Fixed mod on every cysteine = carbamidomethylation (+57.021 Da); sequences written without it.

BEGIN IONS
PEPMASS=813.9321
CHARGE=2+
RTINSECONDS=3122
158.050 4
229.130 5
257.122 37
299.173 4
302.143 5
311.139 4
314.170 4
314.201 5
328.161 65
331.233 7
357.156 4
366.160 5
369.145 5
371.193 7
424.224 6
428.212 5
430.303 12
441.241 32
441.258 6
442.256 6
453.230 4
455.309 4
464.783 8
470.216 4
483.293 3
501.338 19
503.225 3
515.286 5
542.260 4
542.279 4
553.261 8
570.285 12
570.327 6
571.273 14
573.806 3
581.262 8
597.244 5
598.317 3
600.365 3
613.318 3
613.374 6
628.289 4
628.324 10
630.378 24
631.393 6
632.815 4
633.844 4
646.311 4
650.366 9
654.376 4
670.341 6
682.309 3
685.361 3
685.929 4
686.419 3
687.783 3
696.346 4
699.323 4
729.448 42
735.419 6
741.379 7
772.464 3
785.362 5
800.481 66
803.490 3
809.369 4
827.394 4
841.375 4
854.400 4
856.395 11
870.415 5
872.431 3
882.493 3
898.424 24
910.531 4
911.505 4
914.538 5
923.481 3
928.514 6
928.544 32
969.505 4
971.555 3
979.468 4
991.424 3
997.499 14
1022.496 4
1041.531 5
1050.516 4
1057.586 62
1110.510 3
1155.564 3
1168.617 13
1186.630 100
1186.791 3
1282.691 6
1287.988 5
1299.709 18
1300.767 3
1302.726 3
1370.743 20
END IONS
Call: (carb)-NVALEEQAVEAVLAK (confidence 0.85)
Mods: carbamylation on the N-terminus
Formula: C70H119N19O25
Cleavages seen: 12 of 14
Measured neutral mass: 1625.850 Da
Residues whose order the peaks leave open: L13-K15
Peaks accounted for: 229.130 is a2 | 257.122 is b2 | 299.173 is internal QAV | 311.139 is b3-NH3 | 314.170 is internal ALE | 314.201 is y3-NH3 | 328.161 is b3 | 331.233 is y3 | 371.193 is internal AVEA | 424.224 is b4-NH3 | 428.212 is internal EQAV | 430.303 is y4 | 441.241 is b4 | 464.783 is y9²⁺ | 501.338 is y5 | 553.261 is b5-NH3 | 570.285 is b5 | 630.378 is y6 | 650.366 is y12²⁺ | 682.309 is b6-NH3 | 699.323 is b6 | 729.448 is y7 | 735.419 is y14²⁺ | 800.481 is y8 | 809.369 is b7-H2O | 827.394 is b7 | 898.424 is b8 | 910.531 is y9-H2O | 911.505 is y9-NH3 | 928.544 is y9 | 979.468 is b9-H2O | 997.499 is b9 | 1057.586 is y10 | 1168.617 is y11-H2O | 1186.630 is y11 | 1282.691 is y12-NH3 | 1299.709 is y12 | 1370.743 is y13

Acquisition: The study's record names Saccharomyces cerevisiae and Escherichia coli str. K-12 substr. W3110. Digestion of the proteins employed trypsin. Note that the instrument was Bruker Daltonics timsTOF series.